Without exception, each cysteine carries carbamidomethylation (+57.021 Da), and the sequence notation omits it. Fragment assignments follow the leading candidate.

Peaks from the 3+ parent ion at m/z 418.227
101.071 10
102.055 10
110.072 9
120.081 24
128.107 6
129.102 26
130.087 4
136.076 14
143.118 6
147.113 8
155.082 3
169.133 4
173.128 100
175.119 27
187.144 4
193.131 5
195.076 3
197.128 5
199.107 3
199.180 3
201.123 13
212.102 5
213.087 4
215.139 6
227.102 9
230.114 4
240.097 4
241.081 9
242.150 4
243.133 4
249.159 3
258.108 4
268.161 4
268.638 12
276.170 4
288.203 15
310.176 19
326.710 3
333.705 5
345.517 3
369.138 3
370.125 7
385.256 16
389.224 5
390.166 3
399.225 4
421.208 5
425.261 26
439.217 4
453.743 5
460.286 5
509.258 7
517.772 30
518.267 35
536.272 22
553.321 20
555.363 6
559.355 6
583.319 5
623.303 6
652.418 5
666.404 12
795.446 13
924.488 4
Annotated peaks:
| m/z | ion |
|---|---|
| 101.071 | imm(Q) |
| 102.055 | imm(E) |
| 110.072 | imm(H) |
| 173.128 | a2+ |
| 175.119 | y1+ |
| 201.123 | b2+ |
| 215.139 | internal EL-CO |
| 230.114 | internal QE-CO |
| 240.097 | internal QE-H2O |
| 242.150 | internal IQ |
| 243.133 | internal EL |
| 258.108 | internal QE |
| 288.203 | y2+ |
| 333.705 | y5++ |
| 389.224 | y6-H2O++ |
| 425.261 | y3+ |
| 453.743 | y7-H2O++ |
| 517.772 | y8-H2O++ |
| 518.267 | y8-NH3++ |
| 553.321 | y4+ |
| 583.319 | y9++ |
| 666.404 | y5+ |
| 795.446 | y6+ |
| 924.488 | y7+ |
Top candidate: SIQEELQHLR (0.99)
Modified residues: none
Molecular formula: C53H89N17O18
Calculated mass: 1251.6571 Da
Bonds covered: 9 of 9
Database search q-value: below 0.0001
Species: Mus musculus
Order taken from the database: none

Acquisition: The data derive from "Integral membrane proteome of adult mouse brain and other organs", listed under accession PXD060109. The analysed material came from Mus musculus. Experimental condition: genotype: wild type; material: lung; extract: integral membrane fraction (carbonate-extracted); time: adult. Proteolysis: trypsin.